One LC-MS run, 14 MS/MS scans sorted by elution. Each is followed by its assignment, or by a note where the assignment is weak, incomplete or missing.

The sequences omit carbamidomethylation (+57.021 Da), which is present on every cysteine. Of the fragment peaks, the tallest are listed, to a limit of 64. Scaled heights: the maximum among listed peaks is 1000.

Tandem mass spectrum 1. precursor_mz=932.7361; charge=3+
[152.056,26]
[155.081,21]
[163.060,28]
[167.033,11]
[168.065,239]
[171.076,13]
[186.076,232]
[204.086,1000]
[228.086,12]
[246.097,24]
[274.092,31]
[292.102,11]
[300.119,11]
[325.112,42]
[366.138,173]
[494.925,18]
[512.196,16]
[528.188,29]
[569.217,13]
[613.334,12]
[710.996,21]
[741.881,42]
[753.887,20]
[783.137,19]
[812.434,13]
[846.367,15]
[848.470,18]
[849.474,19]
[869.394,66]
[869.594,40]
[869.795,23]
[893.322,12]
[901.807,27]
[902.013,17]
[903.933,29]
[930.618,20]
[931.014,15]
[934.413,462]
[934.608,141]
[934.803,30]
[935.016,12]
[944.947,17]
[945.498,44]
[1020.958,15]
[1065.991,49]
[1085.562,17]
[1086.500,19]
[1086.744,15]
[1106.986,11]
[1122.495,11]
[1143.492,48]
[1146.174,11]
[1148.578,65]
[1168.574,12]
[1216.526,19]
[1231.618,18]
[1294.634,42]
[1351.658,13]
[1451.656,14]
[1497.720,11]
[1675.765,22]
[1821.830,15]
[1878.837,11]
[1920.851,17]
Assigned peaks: -
Possible peptides: none found

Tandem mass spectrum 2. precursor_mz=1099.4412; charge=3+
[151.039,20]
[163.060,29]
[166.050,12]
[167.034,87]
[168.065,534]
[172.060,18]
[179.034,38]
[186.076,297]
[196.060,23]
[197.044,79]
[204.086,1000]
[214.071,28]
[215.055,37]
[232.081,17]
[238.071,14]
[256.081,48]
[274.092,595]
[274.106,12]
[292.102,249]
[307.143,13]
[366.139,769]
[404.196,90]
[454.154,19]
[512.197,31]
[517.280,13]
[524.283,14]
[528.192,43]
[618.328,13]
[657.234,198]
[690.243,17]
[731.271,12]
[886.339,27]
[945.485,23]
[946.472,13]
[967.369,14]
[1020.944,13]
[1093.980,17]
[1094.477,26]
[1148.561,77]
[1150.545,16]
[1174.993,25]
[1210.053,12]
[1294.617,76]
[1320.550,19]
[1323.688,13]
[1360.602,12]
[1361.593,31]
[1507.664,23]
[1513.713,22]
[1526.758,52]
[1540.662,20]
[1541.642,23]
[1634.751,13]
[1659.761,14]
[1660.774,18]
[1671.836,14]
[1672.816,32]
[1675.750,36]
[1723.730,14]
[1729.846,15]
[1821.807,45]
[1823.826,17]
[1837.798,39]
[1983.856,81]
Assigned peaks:
y2	307.143
y3	404.196
y4	517.280
y5	618.328
b6-H2O	524.283
ox HexNAc-2H2O	168.065
ox HexNAc-H2O	186.076
ox HexNAc	204.086
ox NeuAc-H2O	274.092
ox NeuAc	292.102
ox HexHexNAc	366.139
ox HexHexNAcFuc	512.197
ox Hex2HexNAc	528.192
ox HexHexNAcNeuAc	657.234
Y0	945.485
Y1	1148.561
Y1+Fuc	1294.617
Y3	1513.713
Y4	1675.750
Y5	1837.798
Possible peptides:
1. GGN[Glycan:HexNAc4Hex5Fuc1NeuAc2]VTLPCK, 90%
Precursor error: -1.1 ppm

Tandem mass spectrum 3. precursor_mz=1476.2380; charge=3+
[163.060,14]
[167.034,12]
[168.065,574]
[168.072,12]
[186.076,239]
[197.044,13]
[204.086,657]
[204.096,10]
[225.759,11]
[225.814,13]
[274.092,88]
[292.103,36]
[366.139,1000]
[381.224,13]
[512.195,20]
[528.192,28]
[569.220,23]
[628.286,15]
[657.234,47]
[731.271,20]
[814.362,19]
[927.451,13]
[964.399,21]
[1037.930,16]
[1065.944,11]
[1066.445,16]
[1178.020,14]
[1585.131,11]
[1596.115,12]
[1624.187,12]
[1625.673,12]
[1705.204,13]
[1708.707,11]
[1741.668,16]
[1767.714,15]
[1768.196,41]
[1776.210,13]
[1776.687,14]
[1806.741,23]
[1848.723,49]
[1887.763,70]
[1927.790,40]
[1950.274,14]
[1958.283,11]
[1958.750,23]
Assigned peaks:
y3	381.224
y5	628.286
y6	814.362
y7	927.451
ox HexNAc-2H2O	168.065
ox HexNAc-H2O	186.076
ox HexNAc	204.086
ox HexHexNAc	366.139
ox HexHexNAcFuc	512.195
ox Hex2HexNAc	528.192
Y1 2+	964.399
Y2 2+	1065.944
Y1	1927.790
Y2 2+ isotope	1066.445
Possible peptides:
1. CSGNESYLWSCPHK with an N-glycan of about 2702 Da, composition not settled, 90%

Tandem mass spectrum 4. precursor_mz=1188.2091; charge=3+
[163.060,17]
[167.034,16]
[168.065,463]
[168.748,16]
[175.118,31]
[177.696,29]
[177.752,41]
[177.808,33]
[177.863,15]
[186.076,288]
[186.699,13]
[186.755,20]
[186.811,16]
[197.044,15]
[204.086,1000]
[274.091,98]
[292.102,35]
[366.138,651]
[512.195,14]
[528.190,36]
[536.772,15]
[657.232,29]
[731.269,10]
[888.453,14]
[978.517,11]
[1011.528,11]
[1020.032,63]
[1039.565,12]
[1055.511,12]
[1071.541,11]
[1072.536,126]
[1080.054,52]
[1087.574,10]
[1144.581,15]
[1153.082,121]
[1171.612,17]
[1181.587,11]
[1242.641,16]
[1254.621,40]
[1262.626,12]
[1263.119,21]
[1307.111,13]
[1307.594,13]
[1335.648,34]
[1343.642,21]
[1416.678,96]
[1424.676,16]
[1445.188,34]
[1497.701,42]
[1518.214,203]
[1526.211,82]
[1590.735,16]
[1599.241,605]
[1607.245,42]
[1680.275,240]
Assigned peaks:
y1	175.118
y9	888.453
y11	1072.536
y11 2+	536.772
y12	1171.612
y13	1242.641
y11-NH3	1055.511
ox HexNAc-2H2O	168.065
ox HexNAc-H2O	186.076
ox HexNAc	204.086
ox HexHexNAc	366.138
ox HexHexNAcFuc	512.195
ox Hex2HexNAc	528.190
Y0 2+	978.517
Y1 2+	1080.054
Y1+Fuc 2+	1153.082
Y2 2+	1181.587
Y2+Fuc 2+	1254.621
Y3 2+	1262.626
Y4 2+	1343.642
Y5 2+	1424.676
Y3 2+ isotope	1263.119
Possible peptides:
1. RANTSALAVPSPVSNSASAR with an N-glycan of about 1607 Da, composition not settled, 90%

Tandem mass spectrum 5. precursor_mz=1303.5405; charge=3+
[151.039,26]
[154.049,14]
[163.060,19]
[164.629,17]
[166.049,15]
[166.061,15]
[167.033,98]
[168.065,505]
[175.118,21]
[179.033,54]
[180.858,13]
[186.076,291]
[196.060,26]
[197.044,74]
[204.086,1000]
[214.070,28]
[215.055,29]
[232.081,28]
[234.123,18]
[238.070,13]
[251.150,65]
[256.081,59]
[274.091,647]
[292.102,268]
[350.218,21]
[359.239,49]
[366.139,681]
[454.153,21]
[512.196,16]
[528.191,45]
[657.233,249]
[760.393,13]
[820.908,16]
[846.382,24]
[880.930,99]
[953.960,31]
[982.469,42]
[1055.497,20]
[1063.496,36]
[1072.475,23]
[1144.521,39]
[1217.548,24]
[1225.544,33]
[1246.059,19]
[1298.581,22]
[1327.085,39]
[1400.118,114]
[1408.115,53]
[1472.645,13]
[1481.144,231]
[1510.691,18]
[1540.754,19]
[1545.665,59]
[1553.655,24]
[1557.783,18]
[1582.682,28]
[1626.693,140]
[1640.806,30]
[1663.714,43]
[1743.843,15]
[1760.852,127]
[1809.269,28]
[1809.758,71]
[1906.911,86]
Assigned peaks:
y1	175.118
y3	359.239
y8	760.393
b2	251.150
b3	350.218
ox HexNAc-2H2O	168.065
ox HexNAc-H2O	186.076
ox HexNAc	204.086
ox NeuAc-H2O	274.091
ox NeuAc	292.102
ox HexHexNAc	366.139
ox HexHexNAcFuc	512.196
ox Hex2HexNAc	528.191
ox HexHexNAcNeuAc	657.233
Y1 2+	880.930
Y1+Fuc 2+	953.960
Y2 2+	982.469
Y2+Fuc 2+	1055.497
Y3 2+	1063.496
Y4 2+	1144.521
Y5 2+	1225.544
Y0	1557.783
Y1	1760.852
Y1+Fuc	1906.911
Possible peptides:
1. LHVGNYN[Glycan:HexNAc4Hex5Fuc1NeuAc2]GTAGDALR, 90%
Precursor error: -0.1 ppm

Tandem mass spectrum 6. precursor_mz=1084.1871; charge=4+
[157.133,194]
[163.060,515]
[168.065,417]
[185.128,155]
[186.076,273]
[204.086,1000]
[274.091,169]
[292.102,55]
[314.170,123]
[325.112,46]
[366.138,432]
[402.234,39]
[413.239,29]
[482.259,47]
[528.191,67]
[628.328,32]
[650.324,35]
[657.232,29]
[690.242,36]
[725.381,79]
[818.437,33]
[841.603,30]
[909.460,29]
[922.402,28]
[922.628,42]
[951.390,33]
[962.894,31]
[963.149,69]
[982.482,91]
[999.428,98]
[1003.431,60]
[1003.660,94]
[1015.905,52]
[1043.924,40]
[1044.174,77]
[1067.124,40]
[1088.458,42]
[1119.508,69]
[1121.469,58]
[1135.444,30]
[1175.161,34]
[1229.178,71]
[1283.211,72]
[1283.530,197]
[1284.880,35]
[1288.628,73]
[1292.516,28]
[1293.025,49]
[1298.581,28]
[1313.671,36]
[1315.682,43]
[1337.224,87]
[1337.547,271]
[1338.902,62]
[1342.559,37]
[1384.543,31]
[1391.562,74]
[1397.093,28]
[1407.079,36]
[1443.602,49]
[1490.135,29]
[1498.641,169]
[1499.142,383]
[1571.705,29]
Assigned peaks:
y4	482.259
y8	951.390
y9	1088.458
b2	185.128
b3	314.170
b4	413.239
b6	628.328
a2	157.133
ox HexNAc-2H2O	168.065
ox HexNAc-H2O	186.076
ox HexNAc	204.086
ox HexHexNAc	366.138
ox Hex2HexNAc	528.191
Y1 3+	999.428
Y2 3+	1067.124
Y4 3+	1175.161
Y5 3+	1229.178
Y0 2+	1397.093
Y1 2+	1498.641
Y1 2+ isotope	1499.142
Possible peptides:
1. ALEVNTVTCQLNCSDHGHCDSFTK plus an N-glycan near 1541 Da; its composition is open, 90%

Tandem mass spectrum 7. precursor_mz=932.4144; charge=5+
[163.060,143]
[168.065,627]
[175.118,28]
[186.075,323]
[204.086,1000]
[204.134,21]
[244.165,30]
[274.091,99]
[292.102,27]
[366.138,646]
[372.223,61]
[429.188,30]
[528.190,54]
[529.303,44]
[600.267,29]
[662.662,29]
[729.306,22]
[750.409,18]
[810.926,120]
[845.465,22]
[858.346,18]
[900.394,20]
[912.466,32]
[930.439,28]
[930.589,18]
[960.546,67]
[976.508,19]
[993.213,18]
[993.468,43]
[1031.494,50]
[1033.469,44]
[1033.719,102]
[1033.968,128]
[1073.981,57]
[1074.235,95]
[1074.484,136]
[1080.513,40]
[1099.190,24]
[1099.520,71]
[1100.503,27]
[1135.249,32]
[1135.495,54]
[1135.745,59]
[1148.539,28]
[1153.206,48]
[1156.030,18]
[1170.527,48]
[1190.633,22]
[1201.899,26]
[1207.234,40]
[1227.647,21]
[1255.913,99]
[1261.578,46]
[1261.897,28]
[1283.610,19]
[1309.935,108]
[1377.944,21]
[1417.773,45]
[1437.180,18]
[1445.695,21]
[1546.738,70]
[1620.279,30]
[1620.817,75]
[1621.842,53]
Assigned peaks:
y1	175.118
y4	600.267
y5	729.306
y6	858.346
y9	1170.527
y10	1283.610
b3	429.188
ox HexNAc-2H2O	168.065
ox HexNAc-H2O	186.075
ox HexNAc	204.086
ox HexHexNAc	366.138
ox Hex2HexNAc	528.190
Y1 3+	1031.494
Y2 3+	1099.190
Y3 3+	1153.206
Y4 3+	1207.234
Y1 2+	1546.738
Y2 3+ isotope	1099.520
Possible peptides:
1. YQHLATLAHNQSEIIAQLEEHCQR plus an N-glycan near 1769 Da; its composition is open, 90%

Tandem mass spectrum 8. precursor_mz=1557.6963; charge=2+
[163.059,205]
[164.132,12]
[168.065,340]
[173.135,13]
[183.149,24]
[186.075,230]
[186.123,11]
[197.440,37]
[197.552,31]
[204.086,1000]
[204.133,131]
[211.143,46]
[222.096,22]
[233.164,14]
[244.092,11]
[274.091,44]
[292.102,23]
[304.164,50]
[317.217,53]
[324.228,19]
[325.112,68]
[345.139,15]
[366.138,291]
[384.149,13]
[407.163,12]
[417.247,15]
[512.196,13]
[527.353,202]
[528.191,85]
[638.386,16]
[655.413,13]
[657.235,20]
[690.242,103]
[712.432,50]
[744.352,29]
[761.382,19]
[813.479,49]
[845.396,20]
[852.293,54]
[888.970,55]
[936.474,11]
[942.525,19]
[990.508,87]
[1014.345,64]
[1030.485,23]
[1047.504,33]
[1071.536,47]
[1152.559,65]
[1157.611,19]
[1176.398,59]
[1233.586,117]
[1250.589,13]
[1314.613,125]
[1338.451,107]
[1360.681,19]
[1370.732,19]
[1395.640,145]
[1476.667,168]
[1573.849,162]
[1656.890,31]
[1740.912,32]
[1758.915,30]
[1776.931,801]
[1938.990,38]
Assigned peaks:
y2	204.133
y3	317.217
y5	527.353
y6	655.413
y7	712.432
y8	813.479
y9	942.525
y11	1157.611
b3	304.164
b4	417.247
b7	761.382
b10	1047.504
b13	1370.732
y2-H2O	186.123
y6-NH3	638.386
b7-NH3	744.352
b8-NH3	845.396
b10-NH3	1030.485
ox HexNAc-2H2O	168.065
ox HexNAc-H2O	186.075
ox HexNAc	204.086
ox HexHexNAc	366.138
ox Hex2HexNAc	528.191
Y1 2+	888.970
Y2 2+	990.508
Y3 2+	1071.536
Y4 2+	1152.559
Y5 2+	1233.586
Y0	1573.849
Y1	1776.931
int. PL-CO	183.149
int. PL	211.143
int. NE	244.092
int. PLI	324.228
int. TNE	345.139
Possible peptides:
1. GVFITNETGQPLIGK, glycosylated (about 1541 Da of glycan, composition uncertain), 90%

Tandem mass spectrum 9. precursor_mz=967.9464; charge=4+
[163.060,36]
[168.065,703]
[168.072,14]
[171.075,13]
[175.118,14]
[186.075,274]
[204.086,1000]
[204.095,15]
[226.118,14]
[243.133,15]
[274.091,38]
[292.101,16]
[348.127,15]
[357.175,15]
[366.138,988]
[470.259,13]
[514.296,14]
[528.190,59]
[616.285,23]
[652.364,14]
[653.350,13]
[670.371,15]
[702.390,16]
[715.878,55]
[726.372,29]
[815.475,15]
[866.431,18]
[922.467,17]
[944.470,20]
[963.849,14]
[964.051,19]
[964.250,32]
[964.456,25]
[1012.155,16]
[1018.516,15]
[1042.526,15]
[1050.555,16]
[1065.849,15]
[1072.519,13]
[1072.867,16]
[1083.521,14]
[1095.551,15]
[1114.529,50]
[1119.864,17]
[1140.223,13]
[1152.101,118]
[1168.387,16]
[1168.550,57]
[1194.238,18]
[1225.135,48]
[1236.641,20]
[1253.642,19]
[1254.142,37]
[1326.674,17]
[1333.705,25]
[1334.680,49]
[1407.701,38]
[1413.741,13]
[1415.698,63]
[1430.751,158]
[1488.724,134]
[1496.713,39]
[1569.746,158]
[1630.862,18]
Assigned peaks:
y5	616.285
y7	866.431
y11	1236.641
y12	1333.705
y13	1430.751
y13 2+	715.878
y15	1630.862
b2	243.133
b3	357.175
b4	470.259
b6	670.371
b6-H2O	652.364
b6-NH3	653.350
ox HexNAc-2H2O	168.065
ox HexNAc-H2O	186.075
ox HexNAc	204.086
ox HexHexNAc	366.138
ox Hex2HexNAc	528.190
Y0 2+	1050.555
Y1 2+	1152.101
Y1+Fuc 2+	1225.135
Y2 2+	1253.642
Y2+Fuc 2+	1326.674
Y3 2+	1334.680
Y4 2+	1415.698
Y5 2+	1496.713
Y2 2+ isotope	1254.142
Possible peptides:
1. LENISLPPGLSIHIHCTAK, glycosylated (about 1769 Da of glycan, composition uncertain), 90%

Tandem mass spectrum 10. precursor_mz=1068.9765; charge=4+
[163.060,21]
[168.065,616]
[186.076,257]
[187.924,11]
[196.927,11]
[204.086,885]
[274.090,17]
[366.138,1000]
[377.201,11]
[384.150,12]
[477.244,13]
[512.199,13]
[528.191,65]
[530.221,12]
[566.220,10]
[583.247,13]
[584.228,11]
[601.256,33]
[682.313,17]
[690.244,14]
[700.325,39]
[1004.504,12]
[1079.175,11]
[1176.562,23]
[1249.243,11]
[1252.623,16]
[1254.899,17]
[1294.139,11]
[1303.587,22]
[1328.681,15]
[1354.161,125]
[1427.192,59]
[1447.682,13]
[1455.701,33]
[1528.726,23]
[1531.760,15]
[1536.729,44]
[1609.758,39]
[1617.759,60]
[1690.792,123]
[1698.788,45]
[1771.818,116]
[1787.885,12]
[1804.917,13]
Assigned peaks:
y3	377.201
y12	1328.681
y16	1804.917
b5	530.221
b6	601.256
b7	700.325
b11	1176.562
b14	1447.682
y16-NH3	1787.885
b4-H2O	384.150
b6-H2O	583.247
b6-NH3	584.228
b7-H2O	682.313
ox HexNAc-2H2O	168.065
ox HexNAc-H2O	186.076
ox HexNAc	204.086
ox HexHexNAc	366.138
ox HexHexNAcFuc	512.199
ox Hex2HexNAc	528.191
Y0 2+	1252.623
Y1 2+	1354.161
Y1+Fuc 2+	1427.192
Y2 2+	1455.701
Y2+Fuc 2+	1528.726
Y3 2+	1536.729
Y4 2+	1617.759
Y5 2+	1698.788
int. PLEH	477.244
Possible peptides:
1. DGTQQAVPLEHPSSPWGLN[Glycan:HexNAc4Hex5Fuc1]LTEK, 90%
Precursor error: +0.7 ppm

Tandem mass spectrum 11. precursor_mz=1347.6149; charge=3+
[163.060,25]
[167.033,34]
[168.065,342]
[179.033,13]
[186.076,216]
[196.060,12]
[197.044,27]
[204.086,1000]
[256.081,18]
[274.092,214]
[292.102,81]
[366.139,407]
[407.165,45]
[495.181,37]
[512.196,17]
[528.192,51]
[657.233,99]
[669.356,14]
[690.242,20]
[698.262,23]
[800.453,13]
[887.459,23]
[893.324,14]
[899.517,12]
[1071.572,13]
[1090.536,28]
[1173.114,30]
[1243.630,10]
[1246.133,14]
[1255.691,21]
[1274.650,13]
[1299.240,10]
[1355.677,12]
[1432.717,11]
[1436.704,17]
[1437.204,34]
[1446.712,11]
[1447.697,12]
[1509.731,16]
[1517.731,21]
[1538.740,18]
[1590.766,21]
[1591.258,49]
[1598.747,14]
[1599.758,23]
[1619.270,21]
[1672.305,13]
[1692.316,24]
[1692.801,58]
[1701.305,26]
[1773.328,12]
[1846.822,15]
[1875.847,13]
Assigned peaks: -
Possible peptides: unassigned

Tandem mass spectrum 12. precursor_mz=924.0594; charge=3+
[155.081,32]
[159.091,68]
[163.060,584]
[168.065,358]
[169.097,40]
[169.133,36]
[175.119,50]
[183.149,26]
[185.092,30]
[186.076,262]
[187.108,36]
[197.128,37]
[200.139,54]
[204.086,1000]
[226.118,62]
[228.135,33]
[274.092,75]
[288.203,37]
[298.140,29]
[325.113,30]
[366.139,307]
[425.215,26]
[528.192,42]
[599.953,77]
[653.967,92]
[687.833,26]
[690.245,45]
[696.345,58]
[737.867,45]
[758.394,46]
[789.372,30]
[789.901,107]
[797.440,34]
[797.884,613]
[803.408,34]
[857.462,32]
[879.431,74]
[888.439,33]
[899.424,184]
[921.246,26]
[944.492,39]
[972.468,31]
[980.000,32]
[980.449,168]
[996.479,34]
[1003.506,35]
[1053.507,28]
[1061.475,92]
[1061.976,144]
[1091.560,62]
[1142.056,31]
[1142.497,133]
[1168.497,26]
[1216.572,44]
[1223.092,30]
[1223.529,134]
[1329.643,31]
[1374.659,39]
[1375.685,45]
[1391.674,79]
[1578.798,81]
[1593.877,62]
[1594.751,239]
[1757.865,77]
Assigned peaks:
y1	175.119
y2	288.203
y6	758.394
y7	857.462
y8	944.492
y9	1091.560
ox HexNAc-2H2O	168.065
ox HexNAc-H2O	186.076
ox HexNAc	204.086
ox HexHexNAc	366.139
ox Hex2HexNAc	528.192
Y2 3+	599.953
Y3 3+	653.967
Y0 2+	696.345
Y1 2+	797.884
Y2 2+	899.424
Y3 2+	980.449
Y4 2+	1061.475
Y5 2+	1142.497
Y0	1391.674
Y1	1594.751
int. SV-H2O	169.097
int. SV	187.108
Imm-W	159.091
Y4 2+ isotope	1061.976
Possible peptides:
1. WNFSVGHFELR with an N-glycan of about 1378 Da, composition not settled, 90%

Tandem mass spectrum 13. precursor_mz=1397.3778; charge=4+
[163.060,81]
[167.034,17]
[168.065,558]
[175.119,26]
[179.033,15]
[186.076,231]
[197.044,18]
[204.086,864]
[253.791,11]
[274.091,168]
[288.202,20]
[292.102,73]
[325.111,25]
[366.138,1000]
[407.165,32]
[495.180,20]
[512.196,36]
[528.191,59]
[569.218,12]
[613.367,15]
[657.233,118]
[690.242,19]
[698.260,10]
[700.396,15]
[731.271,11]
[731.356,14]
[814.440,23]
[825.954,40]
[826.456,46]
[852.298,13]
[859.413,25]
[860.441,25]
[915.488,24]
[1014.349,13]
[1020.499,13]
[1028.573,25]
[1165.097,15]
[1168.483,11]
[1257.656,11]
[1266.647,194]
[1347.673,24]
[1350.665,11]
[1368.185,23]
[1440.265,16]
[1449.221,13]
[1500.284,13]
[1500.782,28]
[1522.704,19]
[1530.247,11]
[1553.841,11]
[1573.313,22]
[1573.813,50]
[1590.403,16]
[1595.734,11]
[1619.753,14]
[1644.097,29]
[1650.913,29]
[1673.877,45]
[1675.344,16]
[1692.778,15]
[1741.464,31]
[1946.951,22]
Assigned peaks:
y1	175.119
y2	288.202
y5	613.367
y6	700.396
y7	814.440
y8	915.488
y9	1028.573
y14	1553.841
y15	1650.913
y15 2+	825.954
ox HexNAc-2H2O	168.065
ox HexNAc-H2O	186.076
ox HexNAc	204.086
ox NeuAc-H2O	274.091
ox NeuAc	292.102
ox HexHexNAc	366.138
ox HexHexNAcFuc	512.196
ox Hex2HexNAc	528.191
ox HexHexNAcNeuAc	657.233
Y1 2+	1500.284
Y1+Fuc 2+	1573.313
y15 2+ isotope	826.456
Y1 2+ isotope	1500.782
Y1+Fuc 2+ isotope	1573.813
Possible peptides:
1. RSN[Glycan:HexNAc6Hex7Fuc1NeuAc1]YTPITNVPPEVTVLTNSPVELR, 90%
Precursor error: +0.2 ppm

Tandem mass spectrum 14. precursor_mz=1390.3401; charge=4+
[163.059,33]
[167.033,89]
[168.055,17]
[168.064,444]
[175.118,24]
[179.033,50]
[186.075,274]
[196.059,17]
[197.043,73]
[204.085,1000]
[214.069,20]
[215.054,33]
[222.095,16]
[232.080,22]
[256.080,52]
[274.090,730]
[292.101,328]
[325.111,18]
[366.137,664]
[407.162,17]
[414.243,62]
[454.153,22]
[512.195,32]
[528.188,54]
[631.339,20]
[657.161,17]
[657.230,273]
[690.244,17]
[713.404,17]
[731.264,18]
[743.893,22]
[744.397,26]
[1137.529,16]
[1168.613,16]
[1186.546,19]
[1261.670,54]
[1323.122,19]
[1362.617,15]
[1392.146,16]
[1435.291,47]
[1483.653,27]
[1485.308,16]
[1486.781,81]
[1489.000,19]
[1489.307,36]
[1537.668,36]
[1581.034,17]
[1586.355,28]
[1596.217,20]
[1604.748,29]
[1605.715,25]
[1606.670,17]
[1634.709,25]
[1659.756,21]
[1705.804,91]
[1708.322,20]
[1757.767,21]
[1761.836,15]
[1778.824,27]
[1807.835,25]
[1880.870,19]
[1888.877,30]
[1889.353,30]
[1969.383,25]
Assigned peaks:
y1	175.118
y4	414.243
y6	713.404
y12	1261.670
y12 2+	631.339
y15	1486.781
y15 2+	743.893
y25 2+	1323.122
ox HexNAc-2H2O	168.064
ox HexNAc-H2O	186.075
ox HexNAc	204.085
ox NeuAc-H2O	274.090
ox NeuAc	292.101
ox HexHexNAc	366.137
ox HexHexNAcFuc	512.195
ox Hex2HexNAc	528.188
ox HexHexNAcNeuAc	657.230
Y1 3+	1137.529
Y1+Fuc 2+	1778.824
Y4 2+	1969.383
y15 2+ isotope	744.397
Possible peptides:
1. FN[Glycan:HexNAc4Hex5Fuc1NeuAc2]STLGPSEEQEESWPGAPGGLSHWLPAAR, 90%
Precursor error: -0.9 ppm

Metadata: The enzyme used for digestion was trypsin. Method used for fragmentation: HCD.